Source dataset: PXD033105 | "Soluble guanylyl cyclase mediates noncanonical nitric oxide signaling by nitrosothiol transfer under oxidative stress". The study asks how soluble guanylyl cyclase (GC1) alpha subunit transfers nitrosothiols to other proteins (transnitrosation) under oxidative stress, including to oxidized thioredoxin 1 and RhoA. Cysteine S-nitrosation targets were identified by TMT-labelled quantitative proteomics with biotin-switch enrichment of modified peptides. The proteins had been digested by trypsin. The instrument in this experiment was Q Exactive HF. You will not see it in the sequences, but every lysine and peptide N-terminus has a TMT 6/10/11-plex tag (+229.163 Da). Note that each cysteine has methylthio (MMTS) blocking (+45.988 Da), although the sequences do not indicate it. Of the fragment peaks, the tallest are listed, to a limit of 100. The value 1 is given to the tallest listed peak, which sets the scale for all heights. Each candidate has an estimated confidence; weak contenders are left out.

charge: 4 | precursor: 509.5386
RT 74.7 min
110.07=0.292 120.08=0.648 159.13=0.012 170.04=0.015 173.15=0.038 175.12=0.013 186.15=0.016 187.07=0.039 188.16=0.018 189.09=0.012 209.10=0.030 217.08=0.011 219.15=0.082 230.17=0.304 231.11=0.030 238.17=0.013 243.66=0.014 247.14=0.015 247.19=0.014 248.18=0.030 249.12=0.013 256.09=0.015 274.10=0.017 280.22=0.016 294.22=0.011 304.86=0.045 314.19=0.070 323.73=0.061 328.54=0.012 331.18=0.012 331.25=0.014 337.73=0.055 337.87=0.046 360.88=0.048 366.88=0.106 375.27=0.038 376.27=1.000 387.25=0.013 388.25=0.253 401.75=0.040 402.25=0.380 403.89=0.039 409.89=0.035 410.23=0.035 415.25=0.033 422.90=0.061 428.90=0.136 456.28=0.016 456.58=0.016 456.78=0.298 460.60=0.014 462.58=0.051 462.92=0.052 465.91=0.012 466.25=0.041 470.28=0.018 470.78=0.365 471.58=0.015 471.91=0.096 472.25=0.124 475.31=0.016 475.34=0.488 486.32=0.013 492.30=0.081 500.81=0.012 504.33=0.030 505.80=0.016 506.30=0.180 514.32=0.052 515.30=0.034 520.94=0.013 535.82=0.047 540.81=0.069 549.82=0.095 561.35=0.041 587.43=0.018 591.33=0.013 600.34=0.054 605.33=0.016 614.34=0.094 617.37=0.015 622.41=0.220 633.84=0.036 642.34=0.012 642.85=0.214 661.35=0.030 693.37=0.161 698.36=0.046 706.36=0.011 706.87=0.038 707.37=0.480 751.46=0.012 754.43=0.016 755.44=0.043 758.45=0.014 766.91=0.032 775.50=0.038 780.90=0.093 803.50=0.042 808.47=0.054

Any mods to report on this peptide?
No, nothing to report.

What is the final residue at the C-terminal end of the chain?
Lysine, i.e. K.

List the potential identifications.
KSEHASEGEFVK
Confidence: 0.99

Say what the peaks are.
immonium H (110.07) | immonium F (120.08) | internal EG (187.07) | internal SE-CO (189.09) | internal HA (209.10) | internal SE (217.08) | internal FV-CO (219.15) | tag ion (230.17) | y2^2+ (238.17) | internal FV (247.14) | internal SEG-H2O (256.09) | internal SEG (274.10) | b1^2+ (294.22) | b4^3+ (314.19) | b2^2+ (337.73) | b5^3+ (337.87) | b6^3+ (366.88) | y1 (376.27) | b3^2+ (402.25) | b7^3+ (409.89) | b7^3+ M+1 (410.23) | b8^3+ (428.90) | b4^2+ (470.78) | b9^3+ (471.91) | b9^3+ M+1 (472.25) | y2 (475.34) | b5^2+ (506.30) | b10^3+ (520.94) | b6-H2O^2+ (540.81) | b6^2+ (549.82) | b1 (587.43) | b7-H2O^2+ (605.33) | b7^2+ (614.34) | y3 (622.41) | b8-H2O^2+ (633.84) | b8^2+ (642.85) | b9-H2O^2+ (698.36) | b9^2+ (707.37) | y4 (751.46) | a3 (775.50) | b10^2+ (780.90) | b3 (803.50) | y5 (808.47)

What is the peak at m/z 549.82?
m/z 549.82 corresponds to b6^2+, i.e. the first 6 residues (KSEHAS), charge 2+.

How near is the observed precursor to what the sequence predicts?
A theoretical m/z of 509.5411 puts the error at -5.0 ppm.

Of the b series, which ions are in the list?
b1, b2, b3, b4, b5, b6, b7, b8, b9 and b10.